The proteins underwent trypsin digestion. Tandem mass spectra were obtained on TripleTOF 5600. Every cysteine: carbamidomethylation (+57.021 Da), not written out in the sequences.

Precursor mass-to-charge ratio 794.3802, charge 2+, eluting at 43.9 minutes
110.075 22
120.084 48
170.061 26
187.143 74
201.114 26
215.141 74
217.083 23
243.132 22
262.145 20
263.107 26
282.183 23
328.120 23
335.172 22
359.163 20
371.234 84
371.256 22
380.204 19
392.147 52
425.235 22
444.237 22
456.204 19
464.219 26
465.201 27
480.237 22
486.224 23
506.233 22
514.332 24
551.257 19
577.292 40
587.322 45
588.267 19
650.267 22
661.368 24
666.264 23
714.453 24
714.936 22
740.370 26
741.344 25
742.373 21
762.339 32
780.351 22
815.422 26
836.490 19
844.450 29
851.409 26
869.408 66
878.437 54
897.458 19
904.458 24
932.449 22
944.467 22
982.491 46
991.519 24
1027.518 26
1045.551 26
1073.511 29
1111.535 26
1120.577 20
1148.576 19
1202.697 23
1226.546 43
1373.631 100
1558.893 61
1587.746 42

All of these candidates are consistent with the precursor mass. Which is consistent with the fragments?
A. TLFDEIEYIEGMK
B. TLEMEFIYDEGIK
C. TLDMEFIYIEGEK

Candidate A: TLFDEIEYIEGMK.

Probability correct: 0.99
Annotated peaks: 187.143 (a2); 215.141 (b2); 335.172 (y3); 392.147 (internal FDE); 464.219 (y4); 577.292 (y5); 588.267 (b5-18); 740.370 (y6); 851.409 (y7-18); 869.408 (y7); 982.491 (y8); 1111.535 (y9); 1226.546 (y10); 1373.631 (y11)